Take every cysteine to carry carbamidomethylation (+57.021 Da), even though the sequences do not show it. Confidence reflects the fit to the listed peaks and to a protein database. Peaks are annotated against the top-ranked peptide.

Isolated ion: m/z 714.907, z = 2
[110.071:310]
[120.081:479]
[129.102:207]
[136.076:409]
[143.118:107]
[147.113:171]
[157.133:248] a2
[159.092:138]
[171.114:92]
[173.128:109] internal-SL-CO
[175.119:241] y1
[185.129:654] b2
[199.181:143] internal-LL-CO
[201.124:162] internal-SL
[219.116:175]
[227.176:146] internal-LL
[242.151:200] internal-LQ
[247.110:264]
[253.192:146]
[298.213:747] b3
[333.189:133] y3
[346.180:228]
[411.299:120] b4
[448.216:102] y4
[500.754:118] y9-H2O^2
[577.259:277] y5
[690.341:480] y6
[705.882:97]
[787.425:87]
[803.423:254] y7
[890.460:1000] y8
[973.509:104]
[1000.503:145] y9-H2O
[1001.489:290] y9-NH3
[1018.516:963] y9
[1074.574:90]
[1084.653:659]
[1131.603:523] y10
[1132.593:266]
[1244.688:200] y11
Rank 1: IALLQSLLEDASR
Estimated confidence: very high
PTMs: none
Matched intensity: 64%
Cleavages seen: 10 of 12
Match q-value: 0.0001
Observed mass: 1427.799 Da
Residues the ladder does not order: I1-A2, A11-S12

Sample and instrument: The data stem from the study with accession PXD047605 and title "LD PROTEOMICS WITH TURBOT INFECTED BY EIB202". organism=Scophthalmus maximus. The sample was digested using trypsin. How were the spectra acquired? On Q Exactive HF, using HCD.